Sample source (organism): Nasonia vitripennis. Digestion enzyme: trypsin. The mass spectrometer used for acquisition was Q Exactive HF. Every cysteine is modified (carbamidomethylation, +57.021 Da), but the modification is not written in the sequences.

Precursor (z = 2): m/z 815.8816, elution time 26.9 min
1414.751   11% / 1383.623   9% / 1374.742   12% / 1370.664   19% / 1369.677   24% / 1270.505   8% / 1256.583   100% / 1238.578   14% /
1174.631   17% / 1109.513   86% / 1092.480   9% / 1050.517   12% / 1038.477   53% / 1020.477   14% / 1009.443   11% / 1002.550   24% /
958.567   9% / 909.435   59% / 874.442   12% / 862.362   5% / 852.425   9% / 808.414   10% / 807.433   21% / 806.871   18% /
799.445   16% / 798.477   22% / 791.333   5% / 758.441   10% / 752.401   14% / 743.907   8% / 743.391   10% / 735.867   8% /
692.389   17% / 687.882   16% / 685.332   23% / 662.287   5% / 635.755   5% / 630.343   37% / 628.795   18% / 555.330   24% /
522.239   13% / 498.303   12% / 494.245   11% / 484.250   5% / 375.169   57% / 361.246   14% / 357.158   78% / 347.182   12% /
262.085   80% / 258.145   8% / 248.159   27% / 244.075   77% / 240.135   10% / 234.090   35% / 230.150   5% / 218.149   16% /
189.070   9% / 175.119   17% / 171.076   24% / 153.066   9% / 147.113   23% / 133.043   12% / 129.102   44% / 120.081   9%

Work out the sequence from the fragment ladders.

The precursor at m/z 815.8816, charge 2+, has a neutral mass of 1629.749 Da.

y-ion series, C-terminus onward, starting at 19.018 (water plus a proton):
y1 147.113: +128.095 = K
y2 248.159: +101.046 = T
y3 361.246: +113.087 = L/I
y4 498.303: +137.057 = H
y5 555.330: +57.027 = G
y6 692.389: +137.059 = H
y7 852.425: +160.036 = C(+57.02)
y8 909.435: +57.010 = G
y9 1038.477: +129.042 = E
y10 1109.513: +71.036 = A
y11 1256.583: +147.070 = F
y12 1369.677: +113.094 = L/I
What is left from the last y ion to MH+: 261.08 = maybe C(+57.02) + T, or M(+15.99) + N; order not shown

b series, N-terminal residue first, counted from a proton (1.007):
b2 262.085: +261.078 = maybe C(+57.02) + T, or M(+15.99) + N; order not shown
b3 375.169: +113.084 = L/I
b4 522.239: +147.070 = F
b? 1270.505: +748.266 = residues not identified by this step
Last b ion to whole peptide (MH+, less water): 342.24 = residues not identified by this step

Together the steps give <gap 261.078>LFAEGCHGHLTK, with each open stretch written as its mass. I and L are not distinguished.

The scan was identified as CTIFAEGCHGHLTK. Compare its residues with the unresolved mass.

Gap 261.078 -> C(cam)T (261.078)
The whole peptide comes to 1629.739 Da, against 1629.749 measured.

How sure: 90%
Annotated peaks: immonium F at 120.081, y1-H2O at 129.102, a1 at 133.043, y1 at 147.113, y2-H2O at 230.150, a2 at 234.090, b2-H2O at 244.075, y2 at 248.159, b2 at 262.085, b3-H2O at 357.158, y3 at 361.246, b3 at 375.169, a4 at 494.245, y4 at 498.303, b4 at 522.239, y5 at 555.330, y11++ at 628.795, b11++ at 635.755, y12++ at 685.332, y6 at 692.389, y13++ at 735.867, precursor-H2O++ at 806.871, y7 at 852.425, y8 at 909.435, y9-H2O at 1020.477, y9 at 1038.477, y10-NH3 at 1092.480, y10 at 1109.513, y11-H2O at 1238.578, y11 at 1256.583, b11 at 1270.505, y12 at 1369.677
Apparently also in the isolation window: KESLSESLKPSVEAK (2+), giving y2 at 218.149, b2 at 258.145, y6 at 630.343, y7 at 758.441, b9 at 1002.550, y11 at 1174.631, y13 at 1374.742